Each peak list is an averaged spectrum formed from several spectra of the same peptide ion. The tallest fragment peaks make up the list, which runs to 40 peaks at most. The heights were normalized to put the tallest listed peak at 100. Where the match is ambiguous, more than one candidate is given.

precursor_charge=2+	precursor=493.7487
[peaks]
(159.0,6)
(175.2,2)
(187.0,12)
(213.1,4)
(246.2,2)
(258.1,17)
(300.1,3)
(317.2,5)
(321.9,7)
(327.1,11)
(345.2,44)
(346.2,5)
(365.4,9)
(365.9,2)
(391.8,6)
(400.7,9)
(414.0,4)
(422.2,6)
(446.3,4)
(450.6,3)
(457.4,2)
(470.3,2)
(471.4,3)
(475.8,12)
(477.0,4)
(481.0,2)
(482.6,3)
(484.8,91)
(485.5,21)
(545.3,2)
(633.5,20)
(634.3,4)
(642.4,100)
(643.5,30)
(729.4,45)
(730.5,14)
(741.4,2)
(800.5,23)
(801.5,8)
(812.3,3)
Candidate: DAASPVEAAR
Conf.: almost certain
PTMs: none | Elemental formula: C40H67N13O16 | Calculated monoisotopic mass: 985.4829 Da | Intensity explained: 79% | Cleavages seen: 7 of 9 | Order not fixed by the main ion series: D1-A2, E7-A8
Peaks accounted for: 642.4 (y6), 484.8 (prec-H2O^2), 729.4 (y7), 345.2 (b4), 643.5 (y6 13C), 800.5 (y8), 258.1 (b3), 730.5 (y7 13C), 187.0 (b2), 327.1 (b4-H2O), 365.4 (y7^2), 400.7 (y8^2), 801.5 (y8 13C), 321.9 (y6^2), 446.3 (y4), 812.3 (b9), 300.1 (y3-NH3), 246.2 (y2), 545.3 (y5), 741.4 (b8), 175.2 (y1)

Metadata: The sample was sourced from Escherichia coli. Fragmentation | CID. Fragment masses are of low resolution, good to about 0.5 m/z.